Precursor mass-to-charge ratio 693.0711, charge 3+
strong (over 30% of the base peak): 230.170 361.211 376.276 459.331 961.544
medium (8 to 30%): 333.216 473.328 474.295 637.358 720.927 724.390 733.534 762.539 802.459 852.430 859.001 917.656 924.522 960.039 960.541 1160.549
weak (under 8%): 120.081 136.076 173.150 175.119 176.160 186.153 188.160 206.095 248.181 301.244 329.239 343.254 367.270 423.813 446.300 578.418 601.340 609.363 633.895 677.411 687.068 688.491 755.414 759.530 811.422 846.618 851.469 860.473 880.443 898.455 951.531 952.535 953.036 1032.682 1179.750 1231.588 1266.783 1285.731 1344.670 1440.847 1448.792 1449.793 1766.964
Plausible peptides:
#1 (tmt)-MLYSSSFDALK(tmt)K(tmt) 99%
Mods: a TMT 6/10/11-plex tag on the N-terminus, a TMT 6/10/11-plex tag on K11 and a TMT 6/10/11-plex tag on K12
Formula: C87[13C]12H160N17[15N]3O25S
Matched intensity: 66%
Protein match: Cofilin/actin-depolymerizing factor homolog (tsr, P45594)
Protein's organism: Drosophila melanogaster
Order not shown by the fragments: none
Peak assignments:
376.276 y(1) +K(tmt)
733.534 y(2) +K(tmt)
367.270 y(2)^2+
846.618 y(3) +L
423.813 y(3)^2+
917.656 y(4) +A
459.331 y(4)^2+
1032.682 y(5) +D
1179.750 y(6) +F
1266.783 y(7) +S
633.895 y(7)^2+
677.411 y(8)^2+ +S
1440.847 y(9) +S
720.927 y(9)^2+
802.459 y(10)^2+ +Y
859.001 y(11)^2+ +L
361.211 b(1) +(tmt)-M
474.295 b(2) +L
637.358 b(3) +Y
724.390 b(4) +S
811.422 b(5) +S
898.455 b(6) +S
1160.549 b(8) +FD
1231.588 b(9) +A
1344.670 b(10) +L
851.469 b(11)^2+ +K(tmt)
880.443 b(6)-18
333.216 a(1)
446.300 a(2)
609.363 a(3)
687.068 precursor-18^3+
120.081 F immonium
136.076 Y immonium
230.170 whole tag

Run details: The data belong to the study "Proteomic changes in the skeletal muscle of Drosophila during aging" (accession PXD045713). Species sampled: Drosophila melanogaster. Sample details: run type: fraction series; strain: w1118; material: thorax (skeletal muscle), male; mixed conditions: age 1 week and 8 weeks; fraction: 15. Protein digestion was performed with trypsin. Note that the data were acquired on Orbitrap Fusion with HCD fragmentation.